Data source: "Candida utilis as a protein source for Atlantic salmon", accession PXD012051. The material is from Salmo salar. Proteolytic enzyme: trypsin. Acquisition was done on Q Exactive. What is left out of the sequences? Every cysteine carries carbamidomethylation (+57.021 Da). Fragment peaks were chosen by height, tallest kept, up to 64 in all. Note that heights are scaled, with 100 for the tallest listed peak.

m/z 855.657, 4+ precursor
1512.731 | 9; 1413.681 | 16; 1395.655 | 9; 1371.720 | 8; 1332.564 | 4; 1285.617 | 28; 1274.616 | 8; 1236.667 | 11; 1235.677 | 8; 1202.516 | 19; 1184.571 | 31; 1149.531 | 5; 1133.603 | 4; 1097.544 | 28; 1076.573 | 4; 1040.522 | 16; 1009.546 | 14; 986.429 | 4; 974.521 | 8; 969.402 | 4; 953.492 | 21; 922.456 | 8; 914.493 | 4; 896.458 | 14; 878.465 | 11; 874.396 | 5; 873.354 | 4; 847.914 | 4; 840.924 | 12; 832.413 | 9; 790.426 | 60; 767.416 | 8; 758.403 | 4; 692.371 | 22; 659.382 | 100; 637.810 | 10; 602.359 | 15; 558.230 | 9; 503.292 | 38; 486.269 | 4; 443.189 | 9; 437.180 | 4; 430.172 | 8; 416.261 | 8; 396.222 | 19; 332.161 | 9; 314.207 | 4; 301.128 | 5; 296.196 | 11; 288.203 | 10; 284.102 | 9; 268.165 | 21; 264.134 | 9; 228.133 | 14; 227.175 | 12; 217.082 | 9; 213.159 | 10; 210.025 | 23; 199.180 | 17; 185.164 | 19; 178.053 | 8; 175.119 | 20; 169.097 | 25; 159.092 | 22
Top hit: WNEQGGNSLTDFVQYPAVQTSGSYMGVSQLR (confidence 99%)
PTMs: none
Formula: C149H223N41O50S
Calculated mass: 3418.5888 Da
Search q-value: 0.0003
Observed mass: 3418.599 Da
Residues the ladder does not order: W1-N2, G5-S8, T10-D11, F12-Q14, P16-A17
Annotated peaks:
1512.731 | 9 "y14"; 1413.681 | 16 "y13"; 1395.655 | 9 "y13-H2O"; 1371.720 | 8 "?"; 1332.564 | 4 "b12-NH3"; 1285.617 | 28 "y12"; 1274.616 | 8 "?"; 1236.667 | 11 "?"; 1235.677 | 8 "?"; 1202.516 | 19 "b11"; 1184.571 | 31 "y11"; 1149.531 | 5 "?"; 1133.603 | 4 "?"; 1097.544 | 28 "y10"; 1076.573 | 4 "?"; 1040.522 | 16 "y9"; 1009.546 | 14 "?"; 986.429 | 4 "b9"; 974.521 | 8 "?"; 969.402 | 4 "b9-NH3"; 953.492 | 21 "y8"; 922.456 | 8 "y17 2+"; 914.493 | 4 "?"; 896.458 | 14 "?"; 878.465 | 11 "?"; 874.396 | 5 "?"; 873.354 | 4 "b8"; 847.914 | 4 "?"; 840.924 | 12 "y16 2+"; 832.413 | 9 "y16-NH3 2+"; 790.426 | 60 "y7"; 767.416 | 8 "?"; 758.403 | 4 "?"; 692.371 | 22 "?"; 659.382 | 100 "y6"; 637.810 | 10 "?"; 602.359 | 15 "y5"; 558.230 | 9 "b4"; 503.292 | 38 "y4"; 486.269 | 4 "y4-NH3"; 443.189 | 9 "?"; 437.180 | 4 "?"; 430.172 | 8 "b3"; 416.261 | 8 "y3"; 396.222 | 19 "internal-PAVQ"; 332.161 | 9 "internal-YPA"; 314.207 | 4 "?"; 301.128 | 5 "b2"; 296.196 | 11 "?"; 288.203 | 10 "y2"; 284.102 | 9 "b2-NH3"; 268.165 | 21 "internal-PAV"; 264.134 | 9 "?"; 228.133 | 14 "internal-VQ"; 227.175 | 12 "?"; 217.082 | 9 "internal-TD"; 213.159 | 10 "?"; 210.025 | 23 "?"; 199.180 | 17 "?"; 185.164 | 19 "?"; 178.053 | 8 "?"; 175.119 | 20 "y1"; 169.097 | 25 "internal-PA"; 159.092 | 22 "imm(W)"